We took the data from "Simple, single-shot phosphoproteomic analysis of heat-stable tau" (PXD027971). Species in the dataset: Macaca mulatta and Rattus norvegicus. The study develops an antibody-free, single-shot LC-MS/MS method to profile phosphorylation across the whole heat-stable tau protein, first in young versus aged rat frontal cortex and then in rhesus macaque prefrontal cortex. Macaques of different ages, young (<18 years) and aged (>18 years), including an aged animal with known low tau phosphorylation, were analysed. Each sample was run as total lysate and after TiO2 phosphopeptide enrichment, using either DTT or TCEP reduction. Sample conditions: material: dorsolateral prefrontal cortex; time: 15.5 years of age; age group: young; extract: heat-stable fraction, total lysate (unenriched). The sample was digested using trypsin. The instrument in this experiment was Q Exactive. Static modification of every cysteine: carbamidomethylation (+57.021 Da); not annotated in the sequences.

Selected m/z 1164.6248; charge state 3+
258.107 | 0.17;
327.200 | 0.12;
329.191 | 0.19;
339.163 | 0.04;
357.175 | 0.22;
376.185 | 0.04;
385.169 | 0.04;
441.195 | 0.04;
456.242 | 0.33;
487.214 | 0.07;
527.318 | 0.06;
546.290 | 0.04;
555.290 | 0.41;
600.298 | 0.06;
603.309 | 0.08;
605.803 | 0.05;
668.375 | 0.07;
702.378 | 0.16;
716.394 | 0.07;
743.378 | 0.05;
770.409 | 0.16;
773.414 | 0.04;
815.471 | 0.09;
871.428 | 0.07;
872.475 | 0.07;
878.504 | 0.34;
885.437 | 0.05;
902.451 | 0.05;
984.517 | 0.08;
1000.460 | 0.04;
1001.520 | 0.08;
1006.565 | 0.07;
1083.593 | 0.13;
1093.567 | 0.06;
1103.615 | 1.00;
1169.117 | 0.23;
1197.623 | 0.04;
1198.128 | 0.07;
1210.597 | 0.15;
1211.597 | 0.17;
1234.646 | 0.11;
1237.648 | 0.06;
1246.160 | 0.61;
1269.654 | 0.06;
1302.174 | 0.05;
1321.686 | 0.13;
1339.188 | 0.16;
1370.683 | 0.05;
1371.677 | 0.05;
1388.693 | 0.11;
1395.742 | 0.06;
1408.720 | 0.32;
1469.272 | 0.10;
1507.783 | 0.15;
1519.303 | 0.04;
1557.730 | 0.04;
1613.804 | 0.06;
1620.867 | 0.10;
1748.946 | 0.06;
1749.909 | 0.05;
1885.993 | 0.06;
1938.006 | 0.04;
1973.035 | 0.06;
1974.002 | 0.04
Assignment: VVQEVFLGEPGPPGLSHQLVSSMPGAPLLPEGPR - 0.90
PTMs: none; Error: +7.0 ppm; Share of listed intensity explained: 73%; Cleavages seen: 22 of 33; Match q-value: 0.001; Measured neutral mass: 3490.853 Da; Order not shown by the fragments: V1-Q3, V5-F6, P12-L15, G25-A26, P27-L28, P30-E31, G32-R34
Fragment assignments: 329.191 [y3 +GPR], 555.290 [y5 +PE], 668.375 [y6 +L], 878.504 [y8 +PL], 1006.565 [y10 +GA], 1103.615 [y11 +P], 1234.646 [y12 +M], 1321.686 [y13 +S], 1408.720 [y14 +S], 1507.783 [y15 +V], 1620.867 [y16 +L], 1748.946 [y17 +Q], 1885.993 [y18 +H], 1973.035 [y19 +S], 1169.117 [y23²⁺], 1197.623 [y24²⁺ +G], 1246.160 [y25²⁺ +P], 1339.188 [y27²⁺ +GE], 1395.742 [y28²⁺ +L], 327.200 [b3 +VVQ], 456.242 [b4 +E], 702.378 [b6 +VF], 815.471 [b7 +L], 872.475 [b8 +G], 1001.520 [b9 +E], 1469.272 [b29²⁺], 1237.648 [y25-NH3²⁺], 1302.174 [y26-NH3²⁺], 258.107 [int QE], 339.163 [int VQE-H2O], 357.175 [int VQE], 376.185 [int EVF], 1198.128 [y24²⁺ M+1]